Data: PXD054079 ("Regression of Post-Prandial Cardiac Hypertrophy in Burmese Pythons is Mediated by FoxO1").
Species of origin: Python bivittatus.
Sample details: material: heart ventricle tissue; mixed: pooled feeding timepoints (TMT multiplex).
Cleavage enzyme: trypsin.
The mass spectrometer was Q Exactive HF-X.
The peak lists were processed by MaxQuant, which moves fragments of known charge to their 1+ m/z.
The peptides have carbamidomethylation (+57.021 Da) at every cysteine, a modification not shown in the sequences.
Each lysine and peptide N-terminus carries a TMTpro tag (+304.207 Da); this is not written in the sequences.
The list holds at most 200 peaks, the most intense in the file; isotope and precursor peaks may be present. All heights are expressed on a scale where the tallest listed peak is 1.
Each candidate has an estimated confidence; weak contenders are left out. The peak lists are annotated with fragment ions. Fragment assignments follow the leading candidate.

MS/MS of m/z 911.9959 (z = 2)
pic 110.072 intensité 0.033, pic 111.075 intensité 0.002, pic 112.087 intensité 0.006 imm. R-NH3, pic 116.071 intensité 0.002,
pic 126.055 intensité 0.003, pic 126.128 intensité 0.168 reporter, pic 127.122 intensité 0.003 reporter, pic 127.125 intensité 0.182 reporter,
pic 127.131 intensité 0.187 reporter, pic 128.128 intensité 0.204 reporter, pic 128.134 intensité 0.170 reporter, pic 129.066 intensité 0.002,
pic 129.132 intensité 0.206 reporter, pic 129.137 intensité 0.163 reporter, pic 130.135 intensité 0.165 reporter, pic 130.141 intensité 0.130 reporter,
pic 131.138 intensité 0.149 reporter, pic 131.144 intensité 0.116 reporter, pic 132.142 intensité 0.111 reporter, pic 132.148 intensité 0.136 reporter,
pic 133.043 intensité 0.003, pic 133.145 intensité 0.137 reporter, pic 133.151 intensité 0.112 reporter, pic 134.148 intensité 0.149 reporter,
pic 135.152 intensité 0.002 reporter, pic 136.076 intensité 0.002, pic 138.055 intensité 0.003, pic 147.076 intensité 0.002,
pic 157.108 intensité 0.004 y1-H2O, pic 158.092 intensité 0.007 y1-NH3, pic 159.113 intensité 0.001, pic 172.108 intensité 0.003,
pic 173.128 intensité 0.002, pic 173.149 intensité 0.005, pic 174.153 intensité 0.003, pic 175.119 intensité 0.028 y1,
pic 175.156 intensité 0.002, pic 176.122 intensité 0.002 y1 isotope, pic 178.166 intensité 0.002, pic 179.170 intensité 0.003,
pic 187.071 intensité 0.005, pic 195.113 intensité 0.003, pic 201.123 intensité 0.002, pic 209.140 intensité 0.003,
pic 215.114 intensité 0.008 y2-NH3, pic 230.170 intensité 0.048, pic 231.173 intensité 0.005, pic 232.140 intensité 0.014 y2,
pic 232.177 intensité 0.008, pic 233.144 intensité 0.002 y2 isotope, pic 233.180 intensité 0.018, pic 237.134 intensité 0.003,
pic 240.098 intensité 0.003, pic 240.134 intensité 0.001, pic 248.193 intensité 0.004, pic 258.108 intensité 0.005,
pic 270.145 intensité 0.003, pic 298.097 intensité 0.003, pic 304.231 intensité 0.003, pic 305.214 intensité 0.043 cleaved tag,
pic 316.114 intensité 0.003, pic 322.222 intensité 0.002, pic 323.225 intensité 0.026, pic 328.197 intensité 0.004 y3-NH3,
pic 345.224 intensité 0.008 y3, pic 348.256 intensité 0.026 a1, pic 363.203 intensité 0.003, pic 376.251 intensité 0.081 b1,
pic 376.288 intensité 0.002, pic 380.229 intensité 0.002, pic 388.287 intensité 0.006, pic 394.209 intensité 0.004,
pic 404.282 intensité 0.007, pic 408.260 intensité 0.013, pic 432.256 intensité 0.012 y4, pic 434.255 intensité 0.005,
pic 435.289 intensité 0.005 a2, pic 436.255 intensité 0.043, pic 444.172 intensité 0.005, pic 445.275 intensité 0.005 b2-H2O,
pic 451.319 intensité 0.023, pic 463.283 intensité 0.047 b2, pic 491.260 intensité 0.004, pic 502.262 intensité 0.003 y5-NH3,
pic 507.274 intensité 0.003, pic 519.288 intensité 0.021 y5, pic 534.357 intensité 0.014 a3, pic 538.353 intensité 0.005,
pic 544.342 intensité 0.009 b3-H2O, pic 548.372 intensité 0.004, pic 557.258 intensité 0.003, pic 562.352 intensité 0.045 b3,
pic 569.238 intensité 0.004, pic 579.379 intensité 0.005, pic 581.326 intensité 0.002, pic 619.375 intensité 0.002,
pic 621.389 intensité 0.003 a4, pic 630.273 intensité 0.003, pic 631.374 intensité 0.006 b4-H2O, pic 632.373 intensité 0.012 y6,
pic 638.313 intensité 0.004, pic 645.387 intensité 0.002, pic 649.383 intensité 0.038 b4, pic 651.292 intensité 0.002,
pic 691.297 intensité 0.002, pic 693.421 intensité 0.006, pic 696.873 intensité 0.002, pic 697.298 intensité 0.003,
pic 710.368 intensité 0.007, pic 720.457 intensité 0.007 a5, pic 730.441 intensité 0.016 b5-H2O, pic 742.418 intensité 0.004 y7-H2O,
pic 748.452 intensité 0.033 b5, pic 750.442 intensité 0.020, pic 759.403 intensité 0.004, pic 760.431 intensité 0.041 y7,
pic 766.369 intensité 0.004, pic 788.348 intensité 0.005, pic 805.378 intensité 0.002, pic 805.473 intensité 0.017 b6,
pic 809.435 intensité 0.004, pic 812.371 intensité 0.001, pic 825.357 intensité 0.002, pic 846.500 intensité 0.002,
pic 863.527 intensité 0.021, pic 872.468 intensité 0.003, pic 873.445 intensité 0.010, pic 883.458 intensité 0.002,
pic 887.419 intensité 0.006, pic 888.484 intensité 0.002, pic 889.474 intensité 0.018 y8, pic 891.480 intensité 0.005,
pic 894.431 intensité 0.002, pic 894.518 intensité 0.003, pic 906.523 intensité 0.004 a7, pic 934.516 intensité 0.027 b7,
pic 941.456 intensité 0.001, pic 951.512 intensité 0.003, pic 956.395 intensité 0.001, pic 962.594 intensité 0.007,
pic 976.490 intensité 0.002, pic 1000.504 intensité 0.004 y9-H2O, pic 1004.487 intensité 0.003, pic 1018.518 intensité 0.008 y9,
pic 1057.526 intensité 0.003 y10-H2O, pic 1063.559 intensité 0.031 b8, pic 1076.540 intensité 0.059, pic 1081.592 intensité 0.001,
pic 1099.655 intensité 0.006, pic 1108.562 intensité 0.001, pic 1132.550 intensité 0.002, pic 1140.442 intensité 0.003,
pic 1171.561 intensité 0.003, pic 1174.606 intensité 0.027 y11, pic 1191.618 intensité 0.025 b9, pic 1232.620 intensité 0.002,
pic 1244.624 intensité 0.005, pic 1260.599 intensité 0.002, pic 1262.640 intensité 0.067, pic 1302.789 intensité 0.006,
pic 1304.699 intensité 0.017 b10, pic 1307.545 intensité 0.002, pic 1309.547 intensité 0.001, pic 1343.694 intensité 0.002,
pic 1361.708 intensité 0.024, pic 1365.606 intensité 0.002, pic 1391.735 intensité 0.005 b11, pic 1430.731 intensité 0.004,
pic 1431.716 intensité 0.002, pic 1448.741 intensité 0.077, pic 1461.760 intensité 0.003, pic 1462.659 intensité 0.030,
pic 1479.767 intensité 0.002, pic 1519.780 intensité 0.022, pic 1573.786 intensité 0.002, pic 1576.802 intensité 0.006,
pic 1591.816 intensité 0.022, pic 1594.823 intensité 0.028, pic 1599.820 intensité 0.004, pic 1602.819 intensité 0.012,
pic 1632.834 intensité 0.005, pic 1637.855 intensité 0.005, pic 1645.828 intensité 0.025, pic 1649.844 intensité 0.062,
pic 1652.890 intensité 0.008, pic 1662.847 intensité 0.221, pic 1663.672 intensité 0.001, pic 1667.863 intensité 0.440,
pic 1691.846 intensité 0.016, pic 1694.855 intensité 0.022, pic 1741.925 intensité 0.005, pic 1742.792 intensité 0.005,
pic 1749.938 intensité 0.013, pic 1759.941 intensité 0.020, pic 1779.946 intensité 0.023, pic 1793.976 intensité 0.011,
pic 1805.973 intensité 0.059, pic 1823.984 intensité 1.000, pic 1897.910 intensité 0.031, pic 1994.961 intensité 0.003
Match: ASVSVGEEQISSIGR (confidence 99%)
Modifications: only the fixed ones
Molecular formula: C70[13C]7H132N20[15N]2O28
Calculated mass: 1821.9757 Da
Matched intensity: 53%
Bond coverage: 14 of 14
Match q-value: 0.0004
Source protein: D-aminoacyl-tRNA deacylase (DTD1, A0A9F2W9N6)
Protein positions: 11-25
Species: Python bivittatus